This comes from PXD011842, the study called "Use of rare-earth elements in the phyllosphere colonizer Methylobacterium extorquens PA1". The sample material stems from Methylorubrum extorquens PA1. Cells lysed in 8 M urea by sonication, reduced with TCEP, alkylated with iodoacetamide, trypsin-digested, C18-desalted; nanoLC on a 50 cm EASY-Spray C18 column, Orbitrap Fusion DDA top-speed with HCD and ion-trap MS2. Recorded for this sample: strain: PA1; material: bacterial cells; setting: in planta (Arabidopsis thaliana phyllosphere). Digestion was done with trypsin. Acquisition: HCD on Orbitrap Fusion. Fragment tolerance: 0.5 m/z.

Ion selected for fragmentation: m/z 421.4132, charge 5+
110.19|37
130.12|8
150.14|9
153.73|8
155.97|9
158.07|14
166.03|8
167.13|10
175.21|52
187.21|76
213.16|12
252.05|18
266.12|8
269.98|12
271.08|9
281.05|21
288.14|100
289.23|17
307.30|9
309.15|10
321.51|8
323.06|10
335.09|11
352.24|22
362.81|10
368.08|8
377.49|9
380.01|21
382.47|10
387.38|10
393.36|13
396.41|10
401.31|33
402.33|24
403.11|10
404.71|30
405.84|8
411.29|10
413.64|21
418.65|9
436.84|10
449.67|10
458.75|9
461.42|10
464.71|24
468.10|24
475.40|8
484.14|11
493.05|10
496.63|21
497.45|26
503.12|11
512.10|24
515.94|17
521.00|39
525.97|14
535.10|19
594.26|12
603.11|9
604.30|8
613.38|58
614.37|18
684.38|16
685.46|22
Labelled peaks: 175.21 = y1 +R, 288.14 = y2 +I, 401.31 = y3 +I, 613.38 = y5 +PD, 684.38 = y6 +A, 352.24 = b3 +TIH, 521.00 = b9²⁺, 158.07 = y1-NH3, 187.21 = a2, 110.19 = imm. H, 614.37 = y5 iso1
Top candidate: TIHTYHTEGAGGGHAPDIIR (0.99)
Precursor mass error: +0.1 ppm; Explained intensity: 40%; From protein: Urease subunit alpha (ureC, A0A1S1P8W5); Protein positions: 272-291; Measured neutral mass: 2102.030 Da; Order not shown by the fragments: T1-H3, T4-G9, A10-H14, P16-D17